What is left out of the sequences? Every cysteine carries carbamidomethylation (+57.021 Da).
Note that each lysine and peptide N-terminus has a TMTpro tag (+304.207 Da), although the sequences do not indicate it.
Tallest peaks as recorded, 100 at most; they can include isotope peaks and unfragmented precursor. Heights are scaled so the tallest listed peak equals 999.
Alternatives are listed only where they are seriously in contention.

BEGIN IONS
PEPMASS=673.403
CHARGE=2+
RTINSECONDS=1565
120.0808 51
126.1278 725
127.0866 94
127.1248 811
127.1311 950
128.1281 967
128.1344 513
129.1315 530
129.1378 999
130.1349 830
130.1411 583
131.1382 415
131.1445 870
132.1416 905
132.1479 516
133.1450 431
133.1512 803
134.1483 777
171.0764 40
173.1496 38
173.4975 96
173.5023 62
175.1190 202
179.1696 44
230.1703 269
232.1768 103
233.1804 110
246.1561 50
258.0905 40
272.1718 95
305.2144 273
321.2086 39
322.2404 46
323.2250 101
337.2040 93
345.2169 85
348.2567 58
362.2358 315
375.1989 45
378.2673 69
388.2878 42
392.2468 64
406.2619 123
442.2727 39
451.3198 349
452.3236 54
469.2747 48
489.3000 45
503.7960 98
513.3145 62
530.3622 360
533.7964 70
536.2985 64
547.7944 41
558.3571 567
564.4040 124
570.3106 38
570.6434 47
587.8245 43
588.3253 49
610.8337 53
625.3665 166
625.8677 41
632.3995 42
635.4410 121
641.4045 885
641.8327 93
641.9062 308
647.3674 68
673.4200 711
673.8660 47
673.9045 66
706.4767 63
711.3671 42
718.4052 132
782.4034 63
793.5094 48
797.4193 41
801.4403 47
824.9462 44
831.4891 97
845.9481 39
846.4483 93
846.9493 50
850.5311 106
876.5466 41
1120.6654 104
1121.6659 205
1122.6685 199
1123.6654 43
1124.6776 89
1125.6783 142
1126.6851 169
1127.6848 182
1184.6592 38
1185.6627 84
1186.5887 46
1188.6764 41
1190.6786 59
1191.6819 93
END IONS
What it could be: {"TM[+15.9949]SAALK": 0.90}
Modifications: oxidation on M2 | Theoretical neutral mass: 1344.7932 Da | Matched intensity: 68% | Cleavages seen: 6 of 6 | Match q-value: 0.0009 | Protein match: Dihydrolipoamide acetyltransferase component of pyruvate dehydrogenase complex (Dbt, F7EMY8) | Location: 266-272 | Species: Rattus norvegicus
Identified fragments: reporter 129.1378, reporter 128.1281, reporter 127.1311, reporter 132.1416, precursor-CH4SO 2+ 641.4045, reporter 131.1445, reporter 130.1349, reporter 127.1248, reporter 133.1512, reporter 134.1483, reporter 126.1278, reporter 130.1411, reporter 129.1315, reporter 132.1479, reporter 128.1344, reporter 133.1450, reporter 131.1382, y1 451.3198, precursor-CH4SO 2+ isotope 641.9062, cleaved tag 305.2144, b5-CH4SO 718.4052, y2 564.4040, b1 406.2619, y3 635.4410, b6-CH4SO 831.4891, a1 378.2673, b4-CH4SO 647.3674, b5 782.4034, y4 706.4767, y1 isotope 452.3236, y5 793.5094, b2-CH4SO 489.3000, b4 711.3671, y6-CH4SO 876.5466

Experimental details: The specimen is from Rattus norvegicus. Sample conditions: material: whole brain. Protease for the digest: trypsin. The measurements used Orbitrap Fusion as the mass spectrometer and HCD for fragmentation.